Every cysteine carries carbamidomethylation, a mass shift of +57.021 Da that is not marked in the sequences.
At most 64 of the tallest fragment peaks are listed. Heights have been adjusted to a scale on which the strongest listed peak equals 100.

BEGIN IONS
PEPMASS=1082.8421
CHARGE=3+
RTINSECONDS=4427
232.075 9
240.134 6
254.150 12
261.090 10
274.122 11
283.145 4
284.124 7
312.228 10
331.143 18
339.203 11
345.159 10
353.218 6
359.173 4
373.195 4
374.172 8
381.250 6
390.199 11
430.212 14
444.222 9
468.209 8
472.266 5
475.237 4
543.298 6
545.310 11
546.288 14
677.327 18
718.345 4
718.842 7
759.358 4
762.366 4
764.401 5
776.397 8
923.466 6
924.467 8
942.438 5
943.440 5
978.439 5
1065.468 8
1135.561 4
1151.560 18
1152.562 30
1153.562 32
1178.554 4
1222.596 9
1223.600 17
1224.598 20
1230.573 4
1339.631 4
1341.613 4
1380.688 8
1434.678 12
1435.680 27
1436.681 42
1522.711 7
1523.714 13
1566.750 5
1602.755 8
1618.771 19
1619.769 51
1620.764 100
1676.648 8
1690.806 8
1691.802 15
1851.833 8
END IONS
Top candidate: LAYFASGFNTGAVDHEADGSTNSGIFQINSR (60%); else other (40%)
Assignments: 764.401 -> y6, 1380.688 -> y13, 1566.750 -> y15, 359.173 -> y3-NH3, 1522.711 -> y29-H2O++

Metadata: Species: Ovis aries. Sample details: strain: hair sheep. The digesting enzyme was trypsin. MS instrument: Q Exactive Plus.